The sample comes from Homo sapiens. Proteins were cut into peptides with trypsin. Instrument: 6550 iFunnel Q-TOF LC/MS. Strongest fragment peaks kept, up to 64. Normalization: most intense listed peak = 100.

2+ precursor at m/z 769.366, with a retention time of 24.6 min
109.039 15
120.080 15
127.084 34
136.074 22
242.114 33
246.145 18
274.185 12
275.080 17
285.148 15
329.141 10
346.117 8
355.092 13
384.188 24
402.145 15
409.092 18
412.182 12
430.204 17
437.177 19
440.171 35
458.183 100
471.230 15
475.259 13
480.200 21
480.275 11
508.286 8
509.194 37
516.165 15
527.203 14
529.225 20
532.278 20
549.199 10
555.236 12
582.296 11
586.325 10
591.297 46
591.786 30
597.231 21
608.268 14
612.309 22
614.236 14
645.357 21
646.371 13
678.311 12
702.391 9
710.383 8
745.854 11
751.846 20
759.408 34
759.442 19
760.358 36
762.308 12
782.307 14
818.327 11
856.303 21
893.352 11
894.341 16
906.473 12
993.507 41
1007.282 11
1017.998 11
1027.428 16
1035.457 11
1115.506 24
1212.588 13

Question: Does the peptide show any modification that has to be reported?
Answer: Yes. Modification list: cyclisation to pyroglutamate on the N-terminus.

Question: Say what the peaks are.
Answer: y2 at 274.19 | y5 at 475.26 | y6 at 532.28 | y7 at 645.36 | y8 at 702.39 | y9 at 759.41 | y10 at 906.47 | y11 at 993.51 | y13^2+ at 591.30 | b5 at 458.18 | b10 at 893.35 | y13-H2O^2+ at 582.30 | b5-H2O at 440.17 | b6-H2O at 527.20 | b7-H2O at 614.24 | b9-H2O at 818.33 | precursor-H2O^2+ at 760.36 | immonium F at 120.08

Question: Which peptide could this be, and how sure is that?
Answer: (pyro)-QSSATSSFGGLGGGSVR
Confidence in the match: very strong
Alternatives: none

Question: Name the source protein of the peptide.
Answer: Keratin, type I cytoskeletal 19 (KRT19, P08727), residues 8 to 24.

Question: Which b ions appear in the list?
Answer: b5 and b10.

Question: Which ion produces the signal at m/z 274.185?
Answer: m/z 274.185 corresponds to y2, i.e. the last 2 residues (VR), charge 1+.